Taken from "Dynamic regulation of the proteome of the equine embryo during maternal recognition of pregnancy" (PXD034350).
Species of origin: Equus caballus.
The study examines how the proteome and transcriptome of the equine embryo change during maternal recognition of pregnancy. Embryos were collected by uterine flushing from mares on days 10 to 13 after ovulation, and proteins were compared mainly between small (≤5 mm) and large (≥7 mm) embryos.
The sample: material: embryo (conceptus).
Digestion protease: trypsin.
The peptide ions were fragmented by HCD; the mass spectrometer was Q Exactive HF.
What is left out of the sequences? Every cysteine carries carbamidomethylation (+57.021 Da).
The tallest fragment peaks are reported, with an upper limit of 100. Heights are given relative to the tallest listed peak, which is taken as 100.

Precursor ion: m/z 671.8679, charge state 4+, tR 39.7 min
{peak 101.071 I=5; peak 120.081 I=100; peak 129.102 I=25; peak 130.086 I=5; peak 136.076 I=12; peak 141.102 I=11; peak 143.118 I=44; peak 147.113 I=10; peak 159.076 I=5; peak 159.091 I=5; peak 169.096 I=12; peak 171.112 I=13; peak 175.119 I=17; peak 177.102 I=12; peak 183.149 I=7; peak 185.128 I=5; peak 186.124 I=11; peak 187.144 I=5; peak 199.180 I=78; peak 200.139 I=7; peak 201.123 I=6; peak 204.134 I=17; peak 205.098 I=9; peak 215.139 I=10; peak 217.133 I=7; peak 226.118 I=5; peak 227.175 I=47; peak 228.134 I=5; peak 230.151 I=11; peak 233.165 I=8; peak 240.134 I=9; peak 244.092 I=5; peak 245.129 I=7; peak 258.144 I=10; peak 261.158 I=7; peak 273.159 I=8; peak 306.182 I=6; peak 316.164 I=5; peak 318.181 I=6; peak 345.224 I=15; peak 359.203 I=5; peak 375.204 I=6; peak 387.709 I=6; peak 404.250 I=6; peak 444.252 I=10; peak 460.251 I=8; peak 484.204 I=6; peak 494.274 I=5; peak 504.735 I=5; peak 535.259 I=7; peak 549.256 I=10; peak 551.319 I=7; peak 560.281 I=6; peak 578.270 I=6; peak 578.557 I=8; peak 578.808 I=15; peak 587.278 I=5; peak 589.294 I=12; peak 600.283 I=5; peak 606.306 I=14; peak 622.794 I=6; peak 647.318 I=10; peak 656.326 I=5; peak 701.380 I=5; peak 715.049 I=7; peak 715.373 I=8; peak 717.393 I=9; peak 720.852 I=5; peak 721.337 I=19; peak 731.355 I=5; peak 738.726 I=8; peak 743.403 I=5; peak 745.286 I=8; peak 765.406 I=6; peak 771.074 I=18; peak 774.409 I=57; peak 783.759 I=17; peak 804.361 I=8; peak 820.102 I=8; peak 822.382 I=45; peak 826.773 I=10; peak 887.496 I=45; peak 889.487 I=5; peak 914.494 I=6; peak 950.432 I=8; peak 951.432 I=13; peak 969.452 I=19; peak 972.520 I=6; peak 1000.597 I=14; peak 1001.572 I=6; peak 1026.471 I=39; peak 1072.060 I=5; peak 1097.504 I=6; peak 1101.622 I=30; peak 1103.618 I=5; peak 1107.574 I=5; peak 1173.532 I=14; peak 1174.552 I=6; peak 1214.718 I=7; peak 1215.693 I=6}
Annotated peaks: 175.119: y1 +R, 345.224: y3 +AV, 460.251: y4 +D, 589.294: y5 +E, 717.393: y6 +K, 359.203: y6++, 774.409: y7 +G, 387.709: y7++, 887.496: y8 +I, 444.252: y8++, 1000.597: y9 +I, 1101.622: y10 +T, 551.319: y10++, 1214.718: y11 +I, 1072.060: y19++, 715.049: y19+++, 1107.574: y20++ +A, 738.726: y20+++, 771.074: y21+++ +P, 578.557: y21++++, 820.102: y22+++ +F, 227.175: b2 +II, 606.306: b11-NH3++, 199.180: a2, 141.102: int PA-CO, 169.096: int PA, 186.124: int GK, 187.144: int IT-CO, 215.139: int IT, 217.133: int FP-CO, 230.151: int KE-CO, 233.165: int IF-CO, 240.134: int PAA, 244.092: int DQ, 245.129: int FP, 258.144: int KE, 261.158: int IF, 316.164: int FPA, 484.204: int PAAED, 101.071: immonium Q, 120.081: immonium F, 578.808: y21++++ 13C
Peptide candidates:
- IIFPAAEDKDQELITIIGKEDAVR | 0.99
Mods: none
Molecular formula: C120H198N30O39
Calculated mass: 2683.4432 Da
Precursor error: -0.3 ppm
Bond coverage: 14 of 23
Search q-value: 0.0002
Neutral mass: 2683.442 Da
Order not fixed by the main ion series: A6-L13, A22-V23
Probably co-isolated: GIFGFTDSDSIGK, charge 2, m/z 672.33; its peaks: 147.113: y1, 171.112: b2, 204.134: y2, 318.181: b3, 375.204: b4, 404.250: y4, 721.337: y7, 822.382: y8, 969.452: y9, 1026.471: y10